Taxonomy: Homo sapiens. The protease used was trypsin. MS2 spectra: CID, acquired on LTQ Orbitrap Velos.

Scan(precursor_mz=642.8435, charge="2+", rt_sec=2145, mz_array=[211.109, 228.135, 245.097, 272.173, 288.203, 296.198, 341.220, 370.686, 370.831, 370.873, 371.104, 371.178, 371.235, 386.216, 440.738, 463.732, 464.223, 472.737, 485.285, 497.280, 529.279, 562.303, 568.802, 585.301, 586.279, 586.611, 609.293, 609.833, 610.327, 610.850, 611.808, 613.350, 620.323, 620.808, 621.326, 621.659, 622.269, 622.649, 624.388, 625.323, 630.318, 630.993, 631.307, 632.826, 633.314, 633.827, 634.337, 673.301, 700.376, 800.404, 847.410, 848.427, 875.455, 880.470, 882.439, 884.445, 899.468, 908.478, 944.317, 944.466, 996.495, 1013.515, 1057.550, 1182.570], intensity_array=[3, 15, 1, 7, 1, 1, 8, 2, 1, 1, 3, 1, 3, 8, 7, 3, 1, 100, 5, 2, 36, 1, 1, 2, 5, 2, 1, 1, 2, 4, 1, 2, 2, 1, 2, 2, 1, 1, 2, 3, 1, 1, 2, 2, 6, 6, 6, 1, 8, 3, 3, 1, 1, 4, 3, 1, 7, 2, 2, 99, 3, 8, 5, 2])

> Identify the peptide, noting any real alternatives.
LNIPM[Oxidation]SQVNPR
ID confidence: 99%

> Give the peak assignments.
211.11  b2-17
228.14  b2
245.10  int. PM[Oxidation]
272.17  y2
341.22  b3
386.22  y3
440.74  y8-64^2
463.73  y8-18^2
464.22  y8-17^2
472.74  y8^2
485.29  y4
497.28  y9-64^2
529.28  y9^2
613.35  y5
673.30  int. PM[Oxidation]SQVN
700.38  y6
800.40  b7
847.41  y7
880.47  y8-64
882.44  b8-17
899.47  b8
944.47  y8
996.50  b9-17
1013.52  b9
1057.55  y9

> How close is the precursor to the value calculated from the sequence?
Since the calculated m/z is 642.8401, the error works out to +5.3 ppm.

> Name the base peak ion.
It is y8^2 at m/z 472.737: the last 8 residues (PMSQVNPR), charge 2+.